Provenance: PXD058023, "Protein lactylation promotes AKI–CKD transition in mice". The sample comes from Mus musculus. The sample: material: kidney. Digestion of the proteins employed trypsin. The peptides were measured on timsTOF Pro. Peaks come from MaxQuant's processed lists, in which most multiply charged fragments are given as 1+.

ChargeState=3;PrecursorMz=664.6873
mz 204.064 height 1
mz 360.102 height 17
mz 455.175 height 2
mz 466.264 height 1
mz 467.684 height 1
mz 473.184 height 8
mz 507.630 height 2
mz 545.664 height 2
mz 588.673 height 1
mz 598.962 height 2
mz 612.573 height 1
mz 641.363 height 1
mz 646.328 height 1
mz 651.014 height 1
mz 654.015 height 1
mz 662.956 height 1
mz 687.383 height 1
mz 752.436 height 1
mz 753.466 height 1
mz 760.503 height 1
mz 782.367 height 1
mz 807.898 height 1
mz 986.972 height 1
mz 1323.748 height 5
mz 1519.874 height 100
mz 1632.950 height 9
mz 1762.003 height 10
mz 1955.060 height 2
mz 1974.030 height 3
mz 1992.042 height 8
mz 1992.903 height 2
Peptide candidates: {"DDEIPVLK(+86.04)DELIHELK": "35%"}
Peak labels: b3 (360.102), b4-H2O (455.175), b4 (473.184), y10 (1323.748), y12 (1519.874), y13 (1632.950), y14 (1762.003), prec (1992.042)